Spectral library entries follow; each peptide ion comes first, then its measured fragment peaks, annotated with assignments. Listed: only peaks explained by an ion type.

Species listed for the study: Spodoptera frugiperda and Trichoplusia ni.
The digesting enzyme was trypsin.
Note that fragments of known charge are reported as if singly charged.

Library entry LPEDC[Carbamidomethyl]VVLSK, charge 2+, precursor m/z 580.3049
129.102	19	y1-H2O
130.086	9	y1-NH3
147.113	17	y1
183.149	13	a2
185.165	15	internal-VL-CO
199.108	18	internal-PE-CO
211.144	9	b2
213.160	7	internal-VL
216.134	6	y2-H2O
227.102	15	internal-PE
234.145	26	y2
342.129	12	internal-PED
347.229	16	y3
375.133	5	internal-DC[Carbamidomethyl]V
446.297	9	y4
502.160	5	internal-PEDC[Carbamidomethyl]
601.228	12	internal-PEDC[Carbamidomethyl]V
700.296	14	internal-PEDC[Carbamidomethyl]VV
705.397	7	y6
714.315	5	b6
813.381	7	b7
820.422	26	y7
931.456	4	y8-H2O
949.465	28	y8
1028.508	9	y9-H2O
1046.519	100	y9
Reliability: 0.99

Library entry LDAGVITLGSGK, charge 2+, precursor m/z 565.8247
129.102	46	y1-H2O
130.086	22	y1-NH3
143.118	56	internal-LG-CO
147.113	34	y1
171.113	63	internal-LG
197.129	15	internal-IT-H2O
201.123	62	a2
204.134	27	y2
215.139	30	internal-IT
228.135	22	internal-AGV
229.118	100	b2
244.093	35	internal-DAG
258.144	23	internal-LGS
291.166	27	y3
300.155	30	b3
315.167	17	internal-LGSG
343.162	22	internal-DAGV
348.188	67	y4
357.176	14	b4
461.273	43	y5
562.320	69	y6
675.403	72	y7
831.489	35	y9
902.531	32	y10
1017.559	17	y11
Reliability: 0.99

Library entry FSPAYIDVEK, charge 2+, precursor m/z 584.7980
120.081	100	F immonium
129.102	24	y1-H2O
130.086	8	y1-NH3
136.076	15	Y immonium
141.102	15	internal-PA-CO
147.113	14	y1
169.097	15	internal-PA
207.113	17	a2
235.107	6	b2
258.145	6	y2-H2O
332.161	10	b3
375.224	7	y3
490.250	8	y4
560.273	8	internal-PAYID
603.336	5	y5
766.398	14	y6
837.435	14	y7
934.486	13	y8
Reliability: 0.99

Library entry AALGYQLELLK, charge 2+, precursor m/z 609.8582
115.087	67	a2
129.102	34	y1-H2O
130.086	33	y1-NH3
136.076	88	Y immonium
143.082	66	b2
147.113	62	y1
171.113	30	internal-LG
193.097	20	internal-GY-CO
215.139	66	internal-LE-CO
221.092	13	internal-GY
242.150	21	internal-QL
243.134	55	internal-LE
256.166	12	b3
260.197	42	y2
292.129	32	internal-YQ
349.151	36	internal-GYQ
356.218	22	internal-LEL
371.192	17	internal-QLE
373.281	44	y3
462.234	22	internal-LGYQ
502.324	28	y4
615.408	42	y5
726.443	23	y6-NH3
743.466	30	y6
906.529	33	y7
963.551	100	y8
1076.636	16	y9
Reliability: 0.99

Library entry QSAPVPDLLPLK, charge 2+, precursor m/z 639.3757
129.102	30	y1-H2O
130.086	19	y1-NH3
147.113	42	y1
169.097	12	internal-AP
169.133	59	internal-PV-CO
183.149	15	internal-LP-CO
185.092	14	internal-PD-CO
197.128	21	internal-PV
198.087	27	b2-H2O
199.071	13	b2-NH3
211.144	16	internal-LP
213.087	38	internal-PD
216.098	29	b2
260.197	11	y2
268.166	11	internal-APV
269.124	22	b3-H2O
287.135	18	b3
326.170	45	internal-PDL
357.249	100	y3
367.161	12	b4-NH3
439.255	19	internal-PDLL
470.333	12	y4
583.419	12	y5
635.376	11	internal-PVPDLL
677.323	12	b7-H2O
790.407	12	b8-H2O
795.496	73	y7
991.621	21	y9
Reliability: 0.99